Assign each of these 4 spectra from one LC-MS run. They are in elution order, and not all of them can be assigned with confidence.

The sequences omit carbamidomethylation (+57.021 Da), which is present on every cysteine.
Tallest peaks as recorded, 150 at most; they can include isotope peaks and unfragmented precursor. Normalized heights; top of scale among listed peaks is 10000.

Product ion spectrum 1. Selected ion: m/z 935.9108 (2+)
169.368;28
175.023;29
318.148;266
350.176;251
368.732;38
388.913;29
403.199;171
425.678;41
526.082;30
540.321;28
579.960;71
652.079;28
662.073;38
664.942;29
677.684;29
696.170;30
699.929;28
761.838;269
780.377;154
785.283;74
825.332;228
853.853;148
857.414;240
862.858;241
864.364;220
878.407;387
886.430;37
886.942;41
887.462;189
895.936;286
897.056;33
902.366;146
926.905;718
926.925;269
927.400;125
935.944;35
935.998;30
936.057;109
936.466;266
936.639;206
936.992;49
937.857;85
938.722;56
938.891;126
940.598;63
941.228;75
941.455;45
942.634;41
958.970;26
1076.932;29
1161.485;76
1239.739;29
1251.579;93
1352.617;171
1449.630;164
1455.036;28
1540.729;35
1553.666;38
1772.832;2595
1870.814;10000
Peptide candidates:
- SVYATMGDHENRS(+79.97)PVK, probability 0.90
Fragment assignments:
m/z 780.377: y_6+
m/z 1161.485: y_9+
m/z 350.176: b_3+
m/z 825.332: b_8+
m/z 862.858: b_15++
m/z 1251.579: y_11-H3PO4+
m/z 1352.617: y_12-H3PO4+
m/z 403.199: b_4-H2O+
m/z 853.853: b_15-H2O++
m/z 926.905: precursor-H2O++
m/z 1870.814: precursor+
m/z 927.400: precursor-H2O++ isotope

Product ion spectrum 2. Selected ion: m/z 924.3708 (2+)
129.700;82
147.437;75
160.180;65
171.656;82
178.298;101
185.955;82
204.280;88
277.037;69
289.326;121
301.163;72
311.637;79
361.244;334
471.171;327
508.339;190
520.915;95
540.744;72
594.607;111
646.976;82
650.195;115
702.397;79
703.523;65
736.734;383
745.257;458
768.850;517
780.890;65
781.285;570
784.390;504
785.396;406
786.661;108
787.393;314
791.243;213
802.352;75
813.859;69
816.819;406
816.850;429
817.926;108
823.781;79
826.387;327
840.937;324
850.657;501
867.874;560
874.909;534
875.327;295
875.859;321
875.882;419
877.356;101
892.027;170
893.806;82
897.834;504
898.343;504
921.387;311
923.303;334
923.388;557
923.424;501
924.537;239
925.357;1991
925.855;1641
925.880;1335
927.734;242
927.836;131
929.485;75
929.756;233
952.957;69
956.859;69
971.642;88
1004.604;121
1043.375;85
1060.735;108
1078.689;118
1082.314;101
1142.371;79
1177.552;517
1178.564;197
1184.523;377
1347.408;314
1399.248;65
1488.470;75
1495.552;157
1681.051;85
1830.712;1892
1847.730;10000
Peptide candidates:
- SQHS(+79.97)SGNGNDFEM(+15.99)ITK, probability 0.50
- SQHSS(+79.97)GNGNDFEM(+15.99)ITK, probability 0.35
Fragment assignments for the leading candidate:
m/z 361.244: y_3+
m/z 784.390: y_6+
m/z 1184.523: y_10+
m/z 816.819: y_14++
m/z 1177.552: y_11-CH4SO+
m/z 1847.730: precursor+
m/z 785.396: y_6+ isotope
m/z 1178.564: y_11-CH4SO+ isotope

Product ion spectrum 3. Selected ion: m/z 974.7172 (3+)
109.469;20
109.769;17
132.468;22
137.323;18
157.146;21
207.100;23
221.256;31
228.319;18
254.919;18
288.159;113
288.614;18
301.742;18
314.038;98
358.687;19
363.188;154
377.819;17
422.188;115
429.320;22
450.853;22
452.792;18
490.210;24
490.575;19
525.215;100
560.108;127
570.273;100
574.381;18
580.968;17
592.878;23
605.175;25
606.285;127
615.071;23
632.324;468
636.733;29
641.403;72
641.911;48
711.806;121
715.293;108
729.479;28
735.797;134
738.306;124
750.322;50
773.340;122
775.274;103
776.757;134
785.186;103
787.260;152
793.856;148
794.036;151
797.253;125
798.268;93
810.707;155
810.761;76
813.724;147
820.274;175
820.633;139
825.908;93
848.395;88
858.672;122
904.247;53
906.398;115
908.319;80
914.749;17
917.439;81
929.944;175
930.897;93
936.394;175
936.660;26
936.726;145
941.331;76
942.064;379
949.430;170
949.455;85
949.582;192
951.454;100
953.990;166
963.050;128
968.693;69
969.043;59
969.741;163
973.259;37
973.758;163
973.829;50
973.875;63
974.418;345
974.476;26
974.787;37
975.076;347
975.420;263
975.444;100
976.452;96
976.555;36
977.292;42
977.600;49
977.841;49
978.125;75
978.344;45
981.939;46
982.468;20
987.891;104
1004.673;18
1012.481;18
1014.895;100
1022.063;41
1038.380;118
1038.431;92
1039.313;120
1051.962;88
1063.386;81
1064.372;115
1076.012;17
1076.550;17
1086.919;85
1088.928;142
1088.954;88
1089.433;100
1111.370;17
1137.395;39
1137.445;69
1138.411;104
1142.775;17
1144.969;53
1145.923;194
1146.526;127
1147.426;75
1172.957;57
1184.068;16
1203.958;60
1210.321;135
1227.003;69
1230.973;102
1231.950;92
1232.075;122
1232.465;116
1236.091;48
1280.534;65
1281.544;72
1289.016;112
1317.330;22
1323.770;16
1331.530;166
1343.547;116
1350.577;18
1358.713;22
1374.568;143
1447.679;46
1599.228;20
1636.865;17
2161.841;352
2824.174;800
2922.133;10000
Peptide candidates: no confident match

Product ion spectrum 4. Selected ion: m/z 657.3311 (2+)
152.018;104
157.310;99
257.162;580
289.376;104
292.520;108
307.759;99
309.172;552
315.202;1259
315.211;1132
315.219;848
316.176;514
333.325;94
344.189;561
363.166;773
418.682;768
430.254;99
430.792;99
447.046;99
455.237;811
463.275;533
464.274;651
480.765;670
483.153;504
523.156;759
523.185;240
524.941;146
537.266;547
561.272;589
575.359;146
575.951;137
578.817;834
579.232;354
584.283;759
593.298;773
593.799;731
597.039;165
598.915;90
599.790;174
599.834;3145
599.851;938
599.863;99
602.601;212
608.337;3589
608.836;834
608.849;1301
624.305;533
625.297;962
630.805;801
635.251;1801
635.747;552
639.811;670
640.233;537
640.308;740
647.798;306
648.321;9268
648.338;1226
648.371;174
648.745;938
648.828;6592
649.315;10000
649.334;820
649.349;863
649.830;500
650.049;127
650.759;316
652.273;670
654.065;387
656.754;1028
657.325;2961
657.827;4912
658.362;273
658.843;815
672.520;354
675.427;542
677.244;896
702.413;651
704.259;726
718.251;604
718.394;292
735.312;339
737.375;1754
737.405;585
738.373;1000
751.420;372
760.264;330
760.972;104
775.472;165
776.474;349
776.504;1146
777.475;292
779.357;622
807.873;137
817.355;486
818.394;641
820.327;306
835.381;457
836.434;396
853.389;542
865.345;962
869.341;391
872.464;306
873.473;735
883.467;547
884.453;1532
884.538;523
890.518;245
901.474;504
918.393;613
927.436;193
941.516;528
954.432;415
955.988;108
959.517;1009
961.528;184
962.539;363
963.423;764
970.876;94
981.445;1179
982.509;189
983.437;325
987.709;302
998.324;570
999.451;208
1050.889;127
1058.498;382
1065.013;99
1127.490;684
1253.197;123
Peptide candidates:
- QKS(+79.97)DTVLFPAK, probability 0.90
- QKSDT(+79.97)VLFPAK, probability 0.10
Fragment assignments for the leading candidate:
m/z 315.202: y_3+
m/z 575.359: y_5+
m/z 775.472: y_7+
m/z 593.298: y_10++
m/z 257.162: b_2+
m/z 640.233: b_5+
m/z 999.451: b_8+
m/z 584.283: b_10++
m/z 873.473: y_8-NH3+
m/z 959.517: y_9-H3PO4+
m/z 901.474: b_8-H3PO4+
m/z 981.445: b_8-H2O+
m/z 608.337: precursor-H3PO4++
m/z 648.321: precursor-H2O++
m/z 657.325: precursor++
m/z 593.799: y_10++ isotope
m/z 608.836: precursor-H3PO4++ isotope

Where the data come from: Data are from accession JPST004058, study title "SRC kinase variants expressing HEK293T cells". organism=Homo sapiens. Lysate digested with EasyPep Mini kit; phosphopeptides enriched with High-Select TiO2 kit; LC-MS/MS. Sample conditions: strain: HEK293T; material: cell lysate; extract: TiO2 phosphopeptide enrichment. Cleaved with trypsin.